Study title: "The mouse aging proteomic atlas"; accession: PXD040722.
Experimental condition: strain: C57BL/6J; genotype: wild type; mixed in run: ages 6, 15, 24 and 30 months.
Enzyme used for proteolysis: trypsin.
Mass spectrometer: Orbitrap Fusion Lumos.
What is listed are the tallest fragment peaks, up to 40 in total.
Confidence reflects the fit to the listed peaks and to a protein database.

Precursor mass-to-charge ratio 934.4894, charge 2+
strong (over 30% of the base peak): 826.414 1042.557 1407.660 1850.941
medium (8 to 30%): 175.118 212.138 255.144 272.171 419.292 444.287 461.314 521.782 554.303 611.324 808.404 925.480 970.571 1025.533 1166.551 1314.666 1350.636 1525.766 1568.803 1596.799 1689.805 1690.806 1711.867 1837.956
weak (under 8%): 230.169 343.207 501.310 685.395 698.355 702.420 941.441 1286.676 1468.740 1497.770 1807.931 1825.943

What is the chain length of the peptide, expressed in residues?
The peptide has 16 residues.

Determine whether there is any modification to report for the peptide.
Yes, a TMTpro tag on the N-terminus.

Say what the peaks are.
175.12 = y1 +R | 272.17 = y2 +P | 343.21 = y3 +A | 554.30 = y6 +PGG | 611.32 = y7 +G | 698.36 = y8 +S | 826.41 = y9 +Q | 941.44 = y10 +D | 1166.55 = y12 +PQ | 1350.64 = y14 +PS | 1407.66 = y15 +G | 461.31 = b1 +[TMTpro]-R | 702.42 = b4 +GPS | 1042.56 = b7 +PQD | 1314.67 = b10 +QSG | 1468.74 = b12 +PG | 1525.77 = b13 +G | 1596.80 = b14 +A | 255.14 = y2-NH3 | 808.40 = y9-H2O | 501.31 = b2-NH3 | 685.40 = b4-NH3 | 1025.53 = b7-NH3 | 1286.68 = a10 | 1497.77 = a13 | 1568.80 = a14 | 925.48 = precursor-H2O++

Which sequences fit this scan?
1) [TMTpro]-RGPSPQDQSGPGGAPR, very high

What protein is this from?
Putative lipid scramblase CLPTM1 (Clptm1, Q8VBZ3), residues 75 to 90.

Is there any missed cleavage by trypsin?
1, located after R1.

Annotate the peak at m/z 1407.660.
mz=1407.660; ion=y15; description=the last 15 residues (GPSPQDQSGPGGAPR), charge 1+